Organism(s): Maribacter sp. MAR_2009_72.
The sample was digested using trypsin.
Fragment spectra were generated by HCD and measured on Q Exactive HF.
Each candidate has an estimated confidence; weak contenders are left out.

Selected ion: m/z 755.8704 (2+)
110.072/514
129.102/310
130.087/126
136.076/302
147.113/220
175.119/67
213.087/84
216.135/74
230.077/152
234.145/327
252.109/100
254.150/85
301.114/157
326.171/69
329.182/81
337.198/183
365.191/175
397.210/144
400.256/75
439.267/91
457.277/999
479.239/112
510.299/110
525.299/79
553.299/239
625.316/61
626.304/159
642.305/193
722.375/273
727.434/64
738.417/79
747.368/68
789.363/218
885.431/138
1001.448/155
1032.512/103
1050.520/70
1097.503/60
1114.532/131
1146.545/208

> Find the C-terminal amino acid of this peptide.
Lysine [K].

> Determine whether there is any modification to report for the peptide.
Negative.

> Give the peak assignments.
147.11 y_1, 234.15 y_2, 397.21 y_3, 510.30 y_4, 625.32 y_5, 722.38 y_6, 885.43 y_7, 1032.51 y_8, 1146.55 y_9, 642.31 y_10++, 365.19 b_4, 479.24 b_5, 626.30 b_6, 789.36 b_7, 1001.45 b_9, 1114.53 b_10, 129.10 y_1-H2O, 130.09 y_1-NH3, 216.14 y_2-H2O, 1097.50 b_10-NH3, 337.20 a_4, 747.37 precursor-NH3++, 213.09 internal PD, 252.11 internal HN, 326.17 internal PDL, 110.07 imm. H, 136.08 imm. Y

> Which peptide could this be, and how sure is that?
GGLHNFYPDLYSK, probability 0.99

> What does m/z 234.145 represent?
The peak at m/z 234.145 belongs to y_2, i.e. the last 2 residues (SK), charge 1+.

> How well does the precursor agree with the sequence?
The calculated m/z equals 755.8699; accordingly, the error equals +0.7 ppm.